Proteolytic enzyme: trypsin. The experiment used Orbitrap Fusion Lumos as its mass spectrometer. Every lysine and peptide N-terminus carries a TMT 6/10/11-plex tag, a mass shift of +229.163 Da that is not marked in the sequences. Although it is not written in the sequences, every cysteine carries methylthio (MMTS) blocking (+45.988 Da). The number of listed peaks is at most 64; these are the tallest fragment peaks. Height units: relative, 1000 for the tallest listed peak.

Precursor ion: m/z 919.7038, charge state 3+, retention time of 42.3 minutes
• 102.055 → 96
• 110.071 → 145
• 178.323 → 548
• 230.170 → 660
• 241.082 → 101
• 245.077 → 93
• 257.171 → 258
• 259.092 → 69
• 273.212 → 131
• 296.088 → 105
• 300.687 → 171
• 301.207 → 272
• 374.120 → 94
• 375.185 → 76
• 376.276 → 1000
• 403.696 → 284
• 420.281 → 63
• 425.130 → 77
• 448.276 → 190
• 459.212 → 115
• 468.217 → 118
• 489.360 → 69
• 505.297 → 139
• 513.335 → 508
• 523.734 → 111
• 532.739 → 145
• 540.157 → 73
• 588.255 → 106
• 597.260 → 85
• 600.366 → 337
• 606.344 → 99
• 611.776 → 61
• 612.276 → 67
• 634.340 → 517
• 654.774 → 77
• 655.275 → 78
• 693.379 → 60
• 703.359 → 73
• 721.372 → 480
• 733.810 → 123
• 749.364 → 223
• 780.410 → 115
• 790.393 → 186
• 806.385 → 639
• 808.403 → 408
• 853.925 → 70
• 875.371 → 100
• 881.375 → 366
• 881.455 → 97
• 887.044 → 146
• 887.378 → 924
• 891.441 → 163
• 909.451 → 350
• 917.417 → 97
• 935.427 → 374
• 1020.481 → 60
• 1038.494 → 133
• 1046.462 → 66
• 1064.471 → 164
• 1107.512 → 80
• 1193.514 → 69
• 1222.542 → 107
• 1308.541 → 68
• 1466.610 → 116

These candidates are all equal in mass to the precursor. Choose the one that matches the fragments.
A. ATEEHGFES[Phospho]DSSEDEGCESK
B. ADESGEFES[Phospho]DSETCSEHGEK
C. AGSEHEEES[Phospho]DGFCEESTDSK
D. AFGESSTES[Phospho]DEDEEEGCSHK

D, sequence AFGESSTES[Phospho]DEDEEEGCSHK. Matched b and y ions per candidate: 2 for A, 4 for B, 2 for C and 25 for D.

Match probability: 99%
Fragment ions: {"376.276": "y1", "230.170": "tag ion", "806.385": "y5", "634.340": "b4", "513.335": "y2", "721.372": "b5", "808.403": "b6", "935.427": "y6", "909.451": "b7", "600.366": "y3", "403.696": "y5++", "301.207": "b1", "257.171": "y2++", "749.364": "y4", "448.276": "b2", "790.393": "b6-H2O", "300.687": "y3++", "1064.471": "y7", "891.441": "b7-H2O", "887.044": "parent-H3PO4+++", "110.071": "imm. H", "532.739": "y7++", "505.297": "b3", "1038.494": "b8", "273.212": "a1", "468.217": "y6++", "1466.610": "b12-H3PO4", "780.410": "a6", "459.212": "y6-H2O++", "523.734": "y7-H2O++", "1222.542": "b10-H3PO4", "588.255": "y8-H2O++", "241.082": "internal-EE-H2O", "606.344": "a4", "917.417": "y6-H2O", "881.455": "a7", "102.055": "imm. E", "374.120": "internal-EDE", "245.077": "internal-DE", "597.260": "y8++", "1107.512": "b9-H3PO4", "655.275": "y9++ isotope", "654.774": "y9++", "375.185": "y4++", "703.359": "b5-H2O", "259.092": "internal-EE", "1193.514": "y8", "1308.541": "y9", "1046.462": "y7-H2O", "420.281": "a2", "1020.481": "b8-H2O", "693.379": "a5"}